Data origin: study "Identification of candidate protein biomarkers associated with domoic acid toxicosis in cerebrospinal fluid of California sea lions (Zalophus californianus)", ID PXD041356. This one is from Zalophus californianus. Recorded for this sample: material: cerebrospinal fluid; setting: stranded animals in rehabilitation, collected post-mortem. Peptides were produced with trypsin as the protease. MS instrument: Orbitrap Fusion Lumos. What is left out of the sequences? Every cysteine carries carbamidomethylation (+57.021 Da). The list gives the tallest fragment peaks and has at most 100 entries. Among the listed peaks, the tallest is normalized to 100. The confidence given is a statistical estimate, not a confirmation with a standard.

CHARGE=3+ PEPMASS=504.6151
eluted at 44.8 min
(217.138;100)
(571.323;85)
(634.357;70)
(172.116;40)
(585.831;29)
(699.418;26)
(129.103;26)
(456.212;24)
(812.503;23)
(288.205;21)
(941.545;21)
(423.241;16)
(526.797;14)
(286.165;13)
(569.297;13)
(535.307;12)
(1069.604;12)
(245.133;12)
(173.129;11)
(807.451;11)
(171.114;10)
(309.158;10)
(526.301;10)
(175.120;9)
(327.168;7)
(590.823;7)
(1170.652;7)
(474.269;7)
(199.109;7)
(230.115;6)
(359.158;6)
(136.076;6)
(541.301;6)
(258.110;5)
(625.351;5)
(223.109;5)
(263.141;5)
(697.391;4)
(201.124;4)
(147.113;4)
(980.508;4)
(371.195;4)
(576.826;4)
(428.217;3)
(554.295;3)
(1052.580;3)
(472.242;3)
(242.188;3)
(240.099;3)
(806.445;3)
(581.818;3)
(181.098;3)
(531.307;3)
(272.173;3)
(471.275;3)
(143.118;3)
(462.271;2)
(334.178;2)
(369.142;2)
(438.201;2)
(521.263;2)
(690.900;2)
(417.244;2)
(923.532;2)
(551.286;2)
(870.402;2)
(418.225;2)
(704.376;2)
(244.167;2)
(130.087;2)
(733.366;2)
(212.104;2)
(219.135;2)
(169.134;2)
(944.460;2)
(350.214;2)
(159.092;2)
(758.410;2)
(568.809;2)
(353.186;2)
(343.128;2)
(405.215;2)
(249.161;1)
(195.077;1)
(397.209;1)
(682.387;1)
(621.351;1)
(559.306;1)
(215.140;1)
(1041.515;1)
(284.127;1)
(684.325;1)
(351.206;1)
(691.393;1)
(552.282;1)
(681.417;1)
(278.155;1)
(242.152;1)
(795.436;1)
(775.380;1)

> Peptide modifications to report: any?
No, nothing to report.

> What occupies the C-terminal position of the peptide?
The residue is arginine (R).

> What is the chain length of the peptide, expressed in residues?
Number of residues: 13.

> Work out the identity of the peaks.
y1 175.120, y2 288.205, y3 417.244, y4 474.269, y5 571.323, y5++ 286.165, y6 699.418, y6++ 350.214, y7 812.503, y8 941.545, y8++ 471.275, y9 1069.604, y9++ 535.307, y10 1170.652, y10++ 585.831, y11++ 634.357, y11+++ 423.241, y12++ 690.900, b2 245.133, y5-NH3 554.295, y6-NH3 682.387, y8-H2O 923.532, y8-H2O++ 462.271, y9-NH3 1052.580, y9-H2O++ 526.301, y9-NH3++ 526.797, y10-H2O++ 576.826, y11-H2O++ 625.351, a2 217.138, int(PT-CO) 171.114, int(PT-H2O) 181.098, int(PT) 199.109, int(TQ-H2O) 212.104, int(TQ) 230.115, int(QE-H2O) 240.099, int(LK) 242.188, int(QE) 258.110, int(PGE) 284.127, int(PTQ-H2O) 309.158, int(PTQ) 327.168, int(QEL-H2O) 353.186, int(TQE) 359.158, int(QEL) 371.195, int(PGEL) 397.209, int(PTQE) 456.212, int(TQEL) 472.242, int(PTQEL) 569.297, int(PTQELK) 697.391

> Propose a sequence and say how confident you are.
1) MIPTQELKPGELR, 0.99